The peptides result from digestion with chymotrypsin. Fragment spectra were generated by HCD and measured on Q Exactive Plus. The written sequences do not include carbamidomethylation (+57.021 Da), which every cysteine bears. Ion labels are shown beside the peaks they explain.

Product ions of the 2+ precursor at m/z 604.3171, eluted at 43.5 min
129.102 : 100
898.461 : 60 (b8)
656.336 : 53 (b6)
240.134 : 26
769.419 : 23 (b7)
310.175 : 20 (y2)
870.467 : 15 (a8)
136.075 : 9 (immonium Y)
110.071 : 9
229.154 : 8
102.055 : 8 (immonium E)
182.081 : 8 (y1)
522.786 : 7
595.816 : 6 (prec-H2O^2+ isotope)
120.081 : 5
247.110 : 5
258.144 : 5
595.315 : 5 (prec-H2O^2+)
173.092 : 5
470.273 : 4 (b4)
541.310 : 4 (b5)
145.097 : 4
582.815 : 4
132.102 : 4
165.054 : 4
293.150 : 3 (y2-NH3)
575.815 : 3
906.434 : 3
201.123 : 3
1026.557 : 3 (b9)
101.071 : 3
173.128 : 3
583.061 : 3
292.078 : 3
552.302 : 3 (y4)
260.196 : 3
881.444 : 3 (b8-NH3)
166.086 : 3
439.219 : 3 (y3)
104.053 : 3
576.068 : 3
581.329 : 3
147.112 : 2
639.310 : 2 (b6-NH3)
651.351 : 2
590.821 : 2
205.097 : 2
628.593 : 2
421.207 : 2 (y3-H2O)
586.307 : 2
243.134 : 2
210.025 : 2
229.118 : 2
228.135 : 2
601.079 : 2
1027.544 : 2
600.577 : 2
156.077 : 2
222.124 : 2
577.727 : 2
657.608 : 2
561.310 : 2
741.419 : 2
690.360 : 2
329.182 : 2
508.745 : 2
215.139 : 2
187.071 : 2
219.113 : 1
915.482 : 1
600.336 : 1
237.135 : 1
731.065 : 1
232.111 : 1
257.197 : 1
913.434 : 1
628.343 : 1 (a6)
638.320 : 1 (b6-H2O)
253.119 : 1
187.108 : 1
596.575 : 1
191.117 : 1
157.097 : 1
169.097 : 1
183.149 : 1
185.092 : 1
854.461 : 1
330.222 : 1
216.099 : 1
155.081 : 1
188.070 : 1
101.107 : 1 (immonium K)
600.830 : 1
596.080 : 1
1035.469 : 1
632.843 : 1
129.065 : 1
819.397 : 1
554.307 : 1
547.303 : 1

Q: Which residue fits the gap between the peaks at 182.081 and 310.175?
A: Delta = 128.094; match: lysine (K) (residue mass 128.095).

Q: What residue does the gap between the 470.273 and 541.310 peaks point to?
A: The gap equals 71.037 and corresponds to alanine (A), which has a residue mass of 71.037.

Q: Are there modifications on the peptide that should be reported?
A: No, none.

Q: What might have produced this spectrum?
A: RAIEADIEKY
Match confidence: 0.99
Not ruled out: -

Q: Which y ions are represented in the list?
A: y1, y2, y3 and y4.

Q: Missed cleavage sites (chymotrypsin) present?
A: No missed cleavages.

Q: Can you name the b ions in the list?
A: b4, b5, b6, b7, b8 and b9.